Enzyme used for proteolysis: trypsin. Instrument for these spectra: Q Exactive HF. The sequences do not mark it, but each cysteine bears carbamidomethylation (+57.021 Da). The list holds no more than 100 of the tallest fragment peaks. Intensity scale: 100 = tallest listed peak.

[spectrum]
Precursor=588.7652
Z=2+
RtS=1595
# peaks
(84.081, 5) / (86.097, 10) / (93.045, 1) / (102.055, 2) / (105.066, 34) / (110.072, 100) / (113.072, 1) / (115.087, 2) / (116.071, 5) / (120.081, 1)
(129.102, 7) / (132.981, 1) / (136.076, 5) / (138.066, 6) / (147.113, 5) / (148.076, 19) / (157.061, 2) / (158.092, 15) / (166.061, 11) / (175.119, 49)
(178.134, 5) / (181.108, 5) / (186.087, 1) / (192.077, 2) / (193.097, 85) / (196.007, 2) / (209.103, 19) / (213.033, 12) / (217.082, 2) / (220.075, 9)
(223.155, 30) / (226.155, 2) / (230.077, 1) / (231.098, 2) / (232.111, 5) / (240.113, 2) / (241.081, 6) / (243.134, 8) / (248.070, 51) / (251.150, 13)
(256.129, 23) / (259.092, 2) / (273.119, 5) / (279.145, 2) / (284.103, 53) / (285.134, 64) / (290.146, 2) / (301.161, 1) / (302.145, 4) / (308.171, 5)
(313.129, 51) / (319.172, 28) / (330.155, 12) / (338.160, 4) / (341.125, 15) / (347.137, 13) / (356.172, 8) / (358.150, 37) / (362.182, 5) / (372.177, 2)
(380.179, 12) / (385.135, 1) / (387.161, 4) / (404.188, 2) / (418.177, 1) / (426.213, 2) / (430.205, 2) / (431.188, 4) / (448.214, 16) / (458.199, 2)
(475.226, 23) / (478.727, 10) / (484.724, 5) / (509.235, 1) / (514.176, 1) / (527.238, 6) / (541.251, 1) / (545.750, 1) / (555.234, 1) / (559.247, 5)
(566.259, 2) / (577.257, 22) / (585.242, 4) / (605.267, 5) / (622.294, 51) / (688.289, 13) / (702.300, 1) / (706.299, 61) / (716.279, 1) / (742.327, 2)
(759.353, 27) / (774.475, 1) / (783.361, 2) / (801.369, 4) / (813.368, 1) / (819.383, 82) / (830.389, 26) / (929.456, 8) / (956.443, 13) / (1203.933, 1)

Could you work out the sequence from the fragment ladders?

The precursor ion (m/z 588.7652, charge 2+) has a neutral mass of 1175.516 Da.

y ladder (C-terminus first), start = water + proton (19.018):
y1 175.119: +156.101 = R
y2 290.146: +115.027 = D
y3 404.188: +114.042 = N
y4 475.226: +71.038 = A
y5 622.294: +147.068 = F
y6 759.353: +137.059 = H
y7 830.389: +71.036 = A
y8 929.456: +99.067 = V
What remains between the final y ion and the whole peptide (MH+)? 247.07 = maybe C(+57.02) + S; order not shown

The b ladder begins at 1.007 (a proton) and is read from the N-terminus:
b2 248.070: +247.063 = maybe C(+57.02) + S; order not shown
b3 347.137: +99.067 = V
b4 418.177: +71.040 = A
b5 555.234: +137.057 = H
b6 702.300: +147.066 = F

Partial sequence: <gap 247.063>VAHFANDR.

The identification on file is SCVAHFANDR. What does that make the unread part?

SC[Carbamidomethyl] weighs 247.063, for the gap of 247.063.
Calculated mass 1175.514 Da; observed 1175.516 Da.

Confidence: firm, 99%
Assignments: 110.072 (imm(H)), 120.081 (imm(F)), 158.092 (y(1)-NH3), 175.119 (y(1)), 220.075 (a(2)), 248.070 (b(2)), 273.119 (y(2)-NH3), 290.146 (y(2)), 308.171 (int(VAH)), 347.137 (b(3)), 356.172 (int(AHF)), 380.179 (y(6)++), 387.161 (y(3)-NH3), 404.188 (y(3)), 418.177 (b(4)), 458.199 (y(4)-NH3), 475.226 (y(4)), 527.238 (a(5)), 555.234 (b(5)), 605.267 (y(5)-NH3), 622.294 (y(5)), 702.300 (b(6)), 742.327 (y(6)-NH3), 759.353 (y(6)), 813.368 (y(7)-NH3), 830.389 (y(7)), 929.456 (y(8))